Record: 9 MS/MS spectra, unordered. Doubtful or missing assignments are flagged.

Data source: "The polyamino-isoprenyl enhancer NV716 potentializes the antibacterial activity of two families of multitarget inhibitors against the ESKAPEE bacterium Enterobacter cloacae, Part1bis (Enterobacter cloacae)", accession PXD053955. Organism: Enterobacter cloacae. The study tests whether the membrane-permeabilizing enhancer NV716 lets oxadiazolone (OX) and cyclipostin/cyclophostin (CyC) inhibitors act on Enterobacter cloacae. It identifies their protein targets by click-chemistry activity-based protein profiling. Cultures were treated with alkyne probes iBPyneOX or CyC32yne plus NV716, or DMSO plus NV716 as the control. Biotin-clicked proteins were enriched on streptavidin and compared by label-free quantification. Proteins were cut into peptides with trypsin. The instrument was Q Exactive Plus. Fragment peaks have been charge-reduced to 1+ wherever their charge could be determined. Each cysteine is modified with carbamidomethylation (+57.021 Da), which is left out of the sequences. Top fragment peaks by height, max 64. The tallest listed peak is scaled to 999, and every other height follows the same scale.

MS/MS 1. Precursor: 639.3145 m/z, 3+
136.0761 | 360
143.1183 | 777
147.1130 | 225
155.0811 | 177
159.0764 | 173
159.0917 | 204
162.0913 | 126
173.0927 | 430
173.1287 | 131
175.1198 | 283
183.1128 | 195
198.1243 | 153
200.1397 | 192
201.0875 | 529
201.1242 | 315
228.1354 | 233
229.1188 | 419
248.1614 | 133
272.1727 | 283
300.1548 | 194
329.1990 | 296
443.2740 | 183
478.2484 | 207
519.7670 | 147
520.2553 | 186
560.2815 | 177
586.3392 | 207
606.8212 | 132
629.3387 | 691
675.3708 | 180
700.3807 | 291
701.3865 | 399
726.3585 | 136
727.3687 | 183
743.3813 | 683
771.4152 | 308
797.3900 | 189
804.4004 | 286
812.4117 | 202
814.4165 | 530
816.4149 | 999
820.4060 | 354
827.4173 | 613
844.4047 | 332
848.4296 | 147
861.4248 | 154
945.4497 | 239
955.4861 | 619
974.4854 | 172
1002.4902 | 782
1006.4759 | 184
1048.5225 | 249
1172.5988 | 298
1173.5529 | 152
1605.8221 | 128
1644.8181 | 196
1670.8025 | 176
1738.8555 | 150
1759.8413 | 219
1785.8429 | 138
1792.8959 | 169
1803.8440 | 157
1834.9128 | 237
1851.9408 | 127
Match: LDALREEQM[Oxidation]ANGEK[Carbamyl]PR
Match probability: 90%
Competing matches: none
PTMs: oxidation on M9 and carbamylation on K14
Peak assignments: 629.3387 [y5], 743.3813 [y6], 955.4861 [b8], 827.4173 [b7], 814.4165 [y7], 229.1188 [b2], 844.4047 [y14²⁺], 201.1242 [a2], 272.1727 [y2], 175.1198 [y1], 478.2484 [b8²⁺], 812.4117 [y14-CH4SO²⁺], 300.1548 [b3], 797.3900 [y7-NH3], 443.2740 [y3], 1670.8025 [y14-NH3], 1173.5529 [b10], 1738.8555 [y15-CH4SO], 1785.8429 [y15-NH3], 726.3585 [y6-NH3]

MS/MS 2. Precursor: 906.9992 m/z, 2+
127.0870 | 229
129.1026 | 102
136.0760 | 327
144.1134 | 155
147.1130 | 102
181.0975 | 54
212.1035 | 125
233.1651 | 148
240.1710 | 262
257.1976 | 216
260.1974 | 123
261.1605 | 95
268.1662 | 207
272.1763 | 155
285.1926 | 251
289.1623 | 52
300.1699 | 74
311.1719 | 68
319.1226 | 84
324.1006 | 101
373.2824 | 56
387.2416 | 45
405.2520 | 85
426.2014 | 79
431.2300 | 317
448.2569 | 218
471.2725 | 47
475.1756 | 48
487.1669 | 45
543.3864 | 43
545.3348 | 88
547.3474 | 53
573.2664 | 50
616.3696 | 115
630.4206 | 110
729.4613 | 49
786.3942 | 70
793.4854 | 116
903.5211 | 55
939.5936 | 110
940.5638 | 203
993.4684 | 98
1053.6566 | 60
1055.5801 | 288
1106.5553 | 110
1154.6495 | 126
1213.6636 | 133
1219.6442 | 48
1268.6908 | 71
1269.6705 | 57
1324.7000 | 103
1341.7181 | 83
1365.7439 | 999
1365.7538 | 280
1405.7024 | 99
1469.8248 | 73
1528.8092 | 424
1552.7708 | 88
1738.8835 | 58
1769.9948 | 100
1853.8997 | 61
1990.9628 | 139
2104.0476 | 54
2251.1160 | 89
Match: K[Carbamyl]LYPNVDFYSGIILK
Match probability: 85%
Competing matches: [Carbamyl]-KLYPNVDFYSGIILK 5%
PTMs: carbamylation on K1
Peak assignments, taking the likeliest candidate: 1365.7439 [y12], 1528.8092 [y13], 136.0760 [imm. Y], 431.2300 [b3-NH3], 1055.5801 [y9], 285.1926 [b2], 448.2569 [b3], 257.1976 [a2], 268.1662 [b2-NH3], 144.1134 [a1], 1154.6495 [y10], 212.1035 [int PN], 260.1974 [y2], 793.4854 [y7], 630.4206 [y6], 147.1130 [y1], 129.1026 [y1-H2O], 426.2014 [int PNVD], 1268.6908 [y11], 311.1719 [int PNV], 373.2824 [y3], 573.2664 [int PNVDF], 543.3864 [y5]

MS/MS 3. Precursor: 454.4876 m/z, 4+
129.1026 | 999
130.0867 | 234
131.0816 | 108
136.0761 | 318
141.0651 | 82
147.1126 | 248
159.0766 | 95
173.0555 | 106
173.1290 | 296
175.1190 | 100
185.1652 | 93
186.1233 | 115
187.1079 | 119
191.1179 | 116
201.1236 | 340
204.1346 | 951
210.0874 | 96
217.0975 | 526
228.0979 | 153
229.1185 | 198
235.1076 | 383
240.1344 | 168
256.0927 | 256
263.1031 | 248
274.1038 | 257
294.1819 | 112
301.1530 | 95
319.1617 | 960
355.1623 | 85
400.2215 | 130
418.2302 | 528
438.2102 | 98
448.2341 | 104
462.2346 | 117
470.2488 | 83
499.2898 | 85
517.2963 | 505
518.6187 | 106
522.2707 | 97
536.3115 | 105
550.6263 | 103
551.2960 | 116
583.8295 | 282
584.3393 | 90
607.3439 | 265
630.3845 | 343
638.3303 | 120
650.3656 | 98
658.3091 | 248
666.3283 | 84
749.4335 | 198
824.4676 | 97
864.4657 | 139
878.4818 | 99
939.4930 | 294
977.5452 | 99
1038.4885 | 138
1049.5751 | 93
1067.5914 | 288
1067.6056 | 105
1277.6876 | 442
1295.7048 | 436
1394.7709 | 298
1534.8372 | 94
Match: FDGTVEVKDGHLVVN[Deamidated]GK
Match probability: 99%
Competing matches: none
PTMs: deamidation on N15
Peak assignments: 129.1026 [y1-H2O], 319.1617 [y3], 204.1346 [y2], 418.2302 [y4], 517.2963 [y5], 1277.6876 [y12-H2O], 1295.7048 [y12], 235.1076 [a2], 630.3845 [y6], 201.1236 [int TV], 1394.7709 [y13], 173.1290 [int TV-CO], 939.4930 [y9], 1067.5914 [y10], 583.8295 [y11²⁺], 274.1038 [int DGT], 256.0927 [int DGT-H2O], 147.1126 [y1], 263.1031 [b2], 130.0867 [y1-NH3], 229.1185 [int VE], 400.2215 [y4-H2O], 187.1079 [y2-NH3], 186.1233 [y2-H2O], 131.0816 [int GT-CO], 173.0555 [int DG], 438.2102 [int KDGH], 824.4676 [y8], 159.0766 [int GT], 301.1530 [y3-H2O], 1534.8372 [y15-H2O], 1049.5751 [y10-H2O], 584.3393 [y11²⁺+i], 470.2488 [y9²⁺], 141.0651 [int GT-H2O]

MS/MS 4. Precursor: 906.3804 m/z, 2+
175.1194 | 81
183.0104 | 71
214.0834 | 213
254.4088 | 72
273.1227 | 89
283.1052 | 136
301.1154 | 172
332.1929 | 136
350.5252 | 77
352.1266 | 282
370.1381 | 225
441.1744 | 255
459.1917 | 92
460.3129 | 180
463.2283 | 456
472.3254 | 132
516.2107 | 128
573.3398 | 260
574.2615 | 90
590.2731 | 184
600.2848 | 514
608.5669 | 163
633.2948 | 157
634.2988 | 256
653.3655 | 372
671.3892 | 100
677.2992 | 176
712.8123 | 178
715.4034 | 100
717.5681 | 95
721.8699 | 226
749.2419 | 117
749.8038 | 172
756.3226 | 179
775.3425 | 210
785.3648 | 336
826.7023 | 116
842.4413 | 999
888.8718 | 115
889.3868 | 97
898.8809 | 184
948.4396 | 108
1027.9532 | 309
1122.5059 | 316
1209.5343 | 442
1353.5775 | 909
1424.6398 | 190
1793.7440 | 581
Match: [Formyl]-QGSSAGSSSSYGQHGSGSR
Match probability: 85%
Competing matches: none
PTMs: formylation on the N-terminus
Protein match: Hornerin (HRNR, Q86YZ3)
Residues: 507-525
Peak assignments: 1353.5775 [y14], 600.2848 [y6], 463.2283 [y5], 1209.5343 [y12], 785.3648 [y8], 1122.5059 [y11], 441.1744 [b5-H2O], 370.1381 [b4-H2O], 214.0834 [b2], 1424.6398 [y15], 756.3226 [y16²⁺], 712.8123 [y15²⁺], 677.2992 [y14²⁺], 301.1154 [b3], 283.1052 [b3-H2O], 516.2107 [b6], 948.4396 [y9], 459.1917 [b5], 273.1227 [a3], 175.1194 [y1]

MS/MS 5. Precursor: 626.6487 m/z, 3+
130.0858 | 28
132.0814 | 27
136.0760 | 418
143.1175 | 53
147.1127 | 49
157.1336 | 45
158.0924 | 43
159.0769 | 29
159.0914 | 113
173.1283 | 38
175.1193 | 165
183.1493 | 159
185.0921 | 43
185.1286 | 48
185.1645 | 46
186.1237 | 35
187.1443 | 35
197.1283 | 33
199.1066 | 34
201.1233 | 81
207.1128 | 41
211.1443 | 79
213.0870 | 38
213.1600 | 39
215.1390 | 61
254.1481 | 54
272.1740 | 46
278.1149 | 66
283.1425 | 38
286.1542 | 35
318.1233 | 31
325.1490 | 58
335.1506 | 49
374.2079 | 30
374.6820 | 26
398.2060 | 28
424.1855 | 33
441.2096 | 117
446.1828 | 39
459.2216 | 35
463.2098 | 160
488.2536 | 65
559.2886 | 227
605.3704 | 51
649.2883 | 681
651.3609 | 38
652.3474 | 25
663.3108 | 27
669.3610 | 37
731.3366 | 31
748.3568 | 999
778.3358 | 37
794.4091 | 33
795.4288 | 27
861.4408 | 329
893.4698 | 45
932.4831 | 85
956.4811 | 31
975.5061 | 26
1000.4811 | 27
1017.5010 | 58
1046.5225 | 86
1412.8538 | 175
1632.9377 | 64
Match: ETGK[Carbamyl]PIYNAIVWQCR
Match probability: 85%
Competing matches: none
PTMs: carbamylation on K4
Protein match: Glycerol kinase (glpK, A0ABD0BJI0)
Residues: 93-107
Peak assignments: 748.3568 [y5], 649.2883 [y4], 136.0760 [imm. Y], 861.4408 [y6], 559.2886 [int PIYNA], 175.1193 [y1], 463.2098 [y3], 183.1493 [int PI-CO], 441.2096 [b4-H2O], 159.0914 [imm. W], 1046.5225 [y8], 932.4831 [y7], 211.1443 [int PI], 278.1149 [int YN], 488.2536 [int PIYN], 325.1490 [y4²⁺], 1017.5010 [b9], 335.1506 [y2], 185.1286 [int AI], 185.1645 [int IV-CO], 157.1336 [int AI-CO], 158.0924 [y1-NH3], 213.1600 [int IV], 446.1828 [y3-NH3], 213.0870 [b2-H2O], 669.3610 [b6], 459.2216 [b4], 286.1542 [int VW], 731.3366 [y5-NH3], 318.1233 [y2-NH3], 374.2079 [int PIY], 159.0769 [int TG], 1000.4811 [b9-NH3], 374.6820 [y5²⁺]

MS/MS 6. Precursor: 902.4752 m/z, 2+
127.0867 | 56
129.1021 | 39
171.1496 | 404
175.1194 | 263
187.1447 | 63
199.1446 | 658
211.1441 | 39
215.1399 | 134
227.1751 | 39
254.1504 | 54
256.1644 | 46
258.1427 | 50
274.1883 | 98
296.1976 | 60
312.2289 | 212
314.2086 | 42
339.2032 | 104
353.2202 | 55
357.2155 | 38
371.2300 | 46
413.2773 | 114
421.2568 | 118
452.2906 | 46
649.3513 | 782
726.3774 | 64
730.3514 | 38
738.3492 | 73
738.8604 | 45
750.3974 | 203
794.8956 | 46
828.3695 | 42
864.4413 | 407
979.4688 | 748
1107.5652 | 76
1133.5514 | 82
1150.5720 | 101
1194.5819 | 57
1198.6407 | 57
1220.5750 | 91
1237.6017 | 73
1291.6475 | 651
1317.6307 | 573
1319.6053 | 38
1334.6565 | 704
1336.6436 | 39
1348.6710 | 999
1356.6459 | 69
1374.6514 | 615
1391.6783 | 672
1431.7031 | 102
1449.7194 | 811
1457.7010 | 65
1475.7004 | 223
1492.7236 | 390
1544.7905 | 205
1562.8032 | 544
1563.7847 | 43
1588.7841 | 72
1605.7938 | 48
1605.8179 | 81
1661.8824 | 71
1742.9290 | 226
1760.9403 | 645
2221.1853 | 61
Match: VVLTGPSK[Carbamyl]DNTPMFVR
Match probability: 90%
Competing matches: none
PTMs: carbamylation on K8
Peak assignments: 649.3513 [y5], 979.4688 [y8], 1334.6565 [y11], 1391.6783 [y12], 199.1446 [b2], 1374.6514 [y12-NH3], 1317.6307 [y11-NH3], 864.4413 [y7], 171.1496 [a2], 1492.7236 [y13], 175.1194 [y1], 1475.7004 [y13-NH3], 312.2289 [b3], 750.3974 [y6], 215.1399 [int LT], 421.2568 [y3], 413.2773 [b4], 1150.5720 [y9], 274.1883 [y2], 1220.5750 [y10-NH3], 1133.5514 [y9-NH3], 738.3492 [y13-NH3²⁺], 1237.6017 [y10], 1588.7841 [y14-NH3], 187.1447 [int LT-CO], 296.1976 [int VLT-H2O], 794.8956 [y14-NH3²⁺], 371.2300 [int VLTG], 452.2906 [b5-H2O], 738.8604 [y13-NH3²⁺+i], 314.2086 [int VLT]

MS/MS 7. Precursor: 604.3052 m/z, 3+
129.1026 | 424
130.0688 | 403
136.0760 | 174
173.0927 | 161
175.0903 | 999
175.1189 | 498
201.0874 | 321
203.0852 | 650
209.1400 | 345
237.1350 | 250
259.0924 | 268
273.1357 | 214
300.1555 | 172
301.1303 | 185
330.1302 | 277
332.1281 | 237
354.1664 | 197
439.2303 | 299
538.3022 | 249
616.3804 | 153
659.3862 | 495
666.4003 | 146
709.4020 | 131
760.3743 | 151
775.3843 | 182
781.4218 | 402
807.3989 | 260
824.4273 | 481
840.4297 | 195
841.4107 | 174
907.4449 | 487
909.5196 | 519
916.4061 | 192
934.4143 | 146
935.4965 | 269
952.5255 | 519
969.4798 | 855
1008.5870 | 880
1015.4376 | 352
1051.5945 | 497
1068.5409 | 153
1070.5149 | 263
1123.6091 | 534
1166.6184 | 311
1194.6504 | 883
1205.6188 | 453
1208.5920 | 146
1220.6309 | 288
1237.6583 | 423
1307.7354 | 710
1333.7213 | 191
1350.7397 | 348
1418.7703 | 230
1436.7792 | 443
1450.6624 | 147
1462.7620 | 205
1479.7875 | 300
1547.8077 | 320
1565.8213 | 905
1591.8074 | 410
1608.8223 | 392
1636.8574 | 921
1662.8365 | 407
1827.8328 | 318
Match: MAEELADVKDK[Carbamyl]VYTR
Match probability: 60%
Competing matches: MAEELADVK[Carbamyl]DKVYTR 25%
Peak assignments, taking the likeliest candidate: 175.0903 [a2], 969.4798 [b9-H2O], 203.0852 [b2], 952.5255 [y7], 175.1189 [y1], 1051.5945 [y8], 824.4273 [y6], 1237.6583 [y10], 1591.8074 [y13-NH3], 1662.8365 [y14-NH3], 1608.8223 [y13], 1350.7397 [y11], 201.0874 [int AE], 1166.6184 [y9], 1479.7875 [y12], 439.2303 [y3], 1220.6309 [y10-NH3], 330.1302 [int AEE], 935.4965 [y7-NH3], 259.0924 [int EE], 807.3989 [y6-NH3], 538.3022 [y4], 332.1281 [b3], 1462.7620 [y12-NH3], 840.4297 [y14²⁺], 1333.7213 [y11-NH3], 136.0760 [imm. Y], 300.1555 [int LAD], 173.0927 [int AE-CO], 709.4020 [y5]

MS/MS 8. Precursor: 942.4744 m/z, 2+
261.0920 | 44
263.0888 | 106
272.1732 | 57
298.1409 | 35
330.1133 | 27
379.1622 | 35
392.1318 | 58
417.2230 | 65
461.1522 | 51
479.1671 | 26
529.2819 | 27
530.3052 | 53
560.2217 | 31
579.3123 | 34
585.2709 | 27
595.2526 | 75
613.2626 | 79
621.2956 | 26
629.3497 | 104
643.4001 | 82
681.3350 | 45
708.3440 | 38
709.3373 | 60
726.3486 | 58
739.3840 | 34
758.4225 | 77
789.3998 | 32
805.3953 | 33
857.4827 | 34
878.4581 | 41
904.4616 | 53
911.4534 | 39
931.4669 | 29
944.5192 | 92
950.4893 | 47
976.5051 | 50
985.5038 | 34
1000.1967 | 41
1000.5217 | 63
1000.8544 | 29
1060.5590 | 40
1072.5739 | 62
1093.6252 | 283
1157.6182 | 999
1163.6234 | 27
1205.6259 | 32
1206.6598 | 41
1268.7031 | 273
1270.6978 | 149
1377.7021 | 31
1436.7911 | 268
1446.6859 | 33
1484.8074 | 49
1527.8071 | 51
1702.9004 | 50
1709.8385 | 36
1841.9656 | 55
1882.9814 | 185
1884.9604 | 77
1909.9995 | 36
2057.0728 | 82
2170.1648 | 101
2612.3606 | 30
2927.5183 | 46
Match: SFTNYLPGFNIPM[Oxidation]LPR isolated at M+1
Match probability: 75%
Competing matches: none
Peak assignments: 1157.6182 [y10], 1093.6252 [y10-CH4SO], 1882.9814 [prec], 1270.6978 [y11], 629.3497 [y5], 613.2626 [b5], 595.2526 [b5-H2O], 709.3373 [b6-H2O+i], 726.3486 [b6], 272.1732 [y2], 1060.5590 [y9], 708.3440 [b6-H2O], 379.1622 [int TNY], 579.3123 [y10²⁺], 805.3953 [b7-H2O], 529.2819 [int PGFNI], 585.2709 [a5]

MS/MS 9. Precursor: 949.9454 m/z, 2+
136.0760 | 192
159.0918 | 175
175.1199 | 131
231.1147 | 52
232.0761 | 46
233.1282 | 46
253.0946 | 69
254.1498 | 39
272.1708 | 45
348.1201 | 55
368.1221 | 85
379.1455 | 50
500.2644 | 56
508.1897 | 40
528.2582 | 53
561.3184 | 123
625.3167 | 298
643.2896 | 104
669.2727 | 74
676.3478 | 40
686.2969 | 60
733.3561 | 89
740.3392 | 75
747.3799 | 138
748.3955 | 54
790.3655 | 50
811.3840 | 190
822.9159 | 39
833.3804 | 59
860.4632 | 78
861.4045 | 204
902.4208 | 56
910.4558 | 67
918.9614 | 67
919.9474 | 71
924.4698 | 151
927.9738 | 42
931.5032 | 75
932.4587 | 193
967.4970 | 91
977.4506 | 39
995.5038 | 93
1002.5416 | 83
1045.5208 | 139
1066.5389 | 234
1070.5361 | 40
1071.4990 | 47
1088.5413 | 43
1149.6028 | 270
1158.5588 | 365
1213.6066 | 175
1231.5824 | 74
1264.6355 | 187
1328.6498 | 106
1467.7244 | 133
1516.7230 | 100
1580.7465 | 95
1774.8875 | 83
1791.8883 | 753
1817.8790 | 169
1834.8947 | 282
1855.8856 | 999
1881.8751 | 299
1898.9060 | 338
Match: FK[Carbamyl]DHDFAAIADFGM[Oxidation]VR
Match probability: 65%
Competing matches: [Carbamyl]-FKDHDFAAIADFGM[Oxidation]VR 20%
Peak assignments, taking the likeliest candidate: 1898.9060 [prec], 625.3167 [y5], 1149.6028 [y11-CH4SO], 1066.5389 [y10], 811.3840 [y7], 1264.6355 [y12-CH4SO], 1213.6066 [y11], 924.4698 [y8], 747.3799 [y7-CH4SO], 175.1199 [y1], 561.3184 [y5-CH4SO], 1328.6498 [y12], 1516.7230 [y14-CH4SO], 1580.7465 [y14], 995.5038 [y9], 733.3561 [y13²⁺], 368.1221 [int DHD], 1002.5416 [y10-CH4SO], 860.4632 [y8-CH4SO], 931.5032 [y9-CH4SO], 740.3392 [y6], 669.2727 [b5-NH3], 686.2969 [b5], 833.3804 [b6], 748.3955 [y7-CH4SO+i], 1071.4990 [b9-NH3], 1088.5413 [b9], 676.3478 [y6-CH4SO], 1070.5361 [b9-H2O]